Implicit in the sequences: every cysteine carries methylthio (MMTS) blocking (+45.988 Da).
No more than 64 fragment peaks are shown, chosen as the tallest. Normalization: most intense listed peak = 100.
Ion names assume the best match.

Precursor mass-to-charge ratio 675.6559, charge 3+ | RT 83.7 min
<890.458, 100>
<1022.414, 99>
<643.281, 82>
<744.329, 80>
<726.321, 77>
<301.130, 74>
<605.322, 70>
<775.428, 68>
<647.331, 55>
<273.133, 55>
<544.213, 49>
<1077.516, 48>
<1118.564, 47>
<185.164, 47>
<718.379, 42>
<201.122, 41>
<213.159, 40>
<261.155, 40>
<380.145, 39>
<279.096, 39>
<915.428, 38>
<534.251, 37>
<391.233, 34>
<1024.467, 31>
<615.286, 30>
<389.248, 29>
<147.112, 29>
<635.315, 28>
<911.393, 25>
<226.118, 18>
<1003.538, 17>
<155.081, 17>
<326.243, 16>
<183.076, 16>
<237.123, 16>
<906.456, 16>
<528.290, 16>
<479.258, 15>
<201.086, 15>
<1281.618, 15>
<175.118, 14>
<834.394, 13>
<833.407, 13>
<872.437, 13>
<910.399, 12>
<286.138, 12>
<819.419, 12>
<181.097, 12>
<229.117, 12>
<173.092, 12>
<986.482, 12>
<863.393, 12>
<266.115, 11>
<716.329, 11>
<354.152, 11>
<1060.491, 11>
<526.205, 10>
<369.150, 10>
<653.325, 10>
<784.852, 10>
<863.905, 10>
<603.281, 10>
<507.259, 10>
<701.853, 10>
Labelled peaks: 890.458 y8, 1022.414 b9, 643.281 b6, 744.329 b7, 726.321 b7-H2O, 301.130 b2, 605.322 y5, 775.428 y7, 273.133 a2, 544.213 b5, 1118.564 y10, 201.122 internal VT, 261.155 y2, 380.145 internal TYD, 279.096 internal YD, 615.286 a6, 389.248 y3, 147.112 y1, 1003.538 y9, 1281.618 y11, 872.437 y8-H2O, 286.138 internal IDG, 229.117 internal DI, 716.329 a7, 354.152 b3-H2O, 526.205 b5-H2O
Putative peptide: HYAGDVTYDIDGITDKNK 0.99
Precursor mass error: -1.4 ppm
Bonds covered: 12 of 17
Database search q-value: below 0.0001
Precursor neutral mass: 2023.946 Da
Order taken from the database: H1-Y2, A3-D5, G12-I13, T14-D15

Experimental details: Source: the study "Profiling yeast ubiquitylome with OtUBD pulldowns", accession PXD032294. Derived from Saccharomyces cerevisiae. Recorded for this sample: material: whole cell lysate, affinity pulldown eluate; medium: YPD; time: mid-exponential phase. Protease for the digest: trypsin. Acquisition was done on Q Exactive.